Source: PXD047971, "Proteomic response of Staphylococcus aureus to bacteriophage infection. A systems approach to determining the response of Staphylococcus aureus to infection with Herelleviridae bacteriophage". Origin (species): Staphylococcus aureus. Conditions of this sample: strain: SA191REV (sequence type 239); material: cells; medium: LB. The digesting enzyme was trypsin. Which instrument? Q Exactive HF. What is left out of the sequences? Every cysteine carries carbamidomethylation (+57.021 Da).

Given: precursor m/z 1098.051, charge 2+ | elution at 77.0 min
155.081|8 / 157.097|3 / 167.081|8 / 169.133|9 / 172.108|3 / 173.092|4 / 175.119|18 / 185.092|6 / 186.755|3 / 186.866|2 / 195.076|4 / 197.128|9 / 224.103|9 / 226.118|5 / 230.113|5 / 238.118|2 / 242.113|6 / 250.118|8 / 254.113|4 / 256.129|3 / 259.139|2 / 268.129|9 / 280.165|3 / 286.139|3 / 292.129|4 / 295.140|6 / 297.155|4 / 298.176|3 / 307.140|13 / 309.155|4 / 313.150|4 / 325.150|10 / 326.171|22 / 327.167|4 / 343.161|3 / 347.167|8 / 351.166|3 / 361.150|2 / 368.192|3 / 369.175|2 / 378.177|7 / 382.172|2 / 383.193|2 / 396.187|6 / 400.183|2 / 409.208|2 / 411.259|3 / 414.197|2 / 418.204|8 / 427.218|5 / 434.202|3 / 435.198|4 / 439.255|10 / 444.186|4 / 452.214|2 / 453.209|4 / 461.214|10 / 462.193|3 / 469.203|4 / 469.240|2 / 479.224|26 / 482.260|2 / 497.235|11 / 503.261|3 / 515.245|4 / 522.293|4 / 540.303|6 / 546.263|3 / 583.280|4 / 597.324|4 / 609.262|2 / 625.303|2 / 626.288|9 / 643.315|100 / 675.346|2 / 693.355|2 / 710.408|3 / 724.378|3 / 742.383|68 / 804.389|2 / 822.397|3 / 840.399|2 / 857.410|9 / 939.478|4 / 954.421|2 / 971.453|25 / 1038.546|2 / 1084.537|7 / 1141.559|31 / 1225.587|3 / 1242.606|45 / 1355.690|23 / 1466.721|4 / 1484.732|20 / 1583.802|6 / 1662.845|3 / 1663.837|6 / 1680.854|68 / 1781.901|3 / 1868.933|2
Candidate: TAGPSTPVEITGINDVPQAGDR (99%)
Formula: C92H151N27O35
Calculated mass: 2194.0866 Da
Share of listed intensity explained: 79%
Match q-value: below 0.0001
Neutral mass: 2194.087 Da
Peak identities: 155.081 (b2-H2O) | 157.097 (PS-CO internal) | 167.081 (PS-H2O internal) | 169.133 (PV-CO internal) | 173.092 (b2) | 175.119 (y1) | 185.092 (PS internal) | 197.128 (PV internal) | 224.103 (GPS-H2O internal) | 226.118 (PQ internal) | 230.113 (b3) | 242.113 (GPS internal) | 268.129 (PST-H2O internal) | 280.165 (TPV-H2O internal) | 286.139 (PST internal) | 297.155 (PQA internal) | 298.176 (TPV internal) | 309.155 (b4-H2O) | 313.150 (AGPS internal) | 326.171 (PVE internal) | 327.167 (b4) | 343.161 (IND internal) | 347.167 (y3) | 383.193 (PSTP internal) | 396.187 (b5-H2O) | 400.183 (GIND internal) | 414.197 (b5) | 418.204 (y4) | 427.218 (TPVE internal) | 439.255 (PVEI internal) | 469.203 (PQAGD internal) | 482.260 (PSTPV internal) | 497.235 (b6-H2O) | 515.245 (b6) | 540.303 (PVEIT internal) | 546.263 (y5) | 597.324 (PVEITG internal) | 625.303 (y6-H2O) | 626.288 (y6-NH3) | 643.315 (y6) | 693.355 (b8-H2O) | 724.378 (y7-H2O) | 742.383 (y7) | 822.397 (b9-H2O) | 857.410 (y8) | 954.421 (y9-NH3) | 971.453 (y9) | 1084.537 (y10) | 1141.559 (y11) | 1225.587 (y12-NH3) | 1242.606 (y12) | 1355.690 (y13) | 1466.721 (y14-H2O) | 1484.732 (y14) | 1583.802 (y15) | 1662.845 (y16-H2O) | 1663.837 (y16-NH3) | 1680.854 (y16) | 1781.901 (y17) | 1868.933 (y18)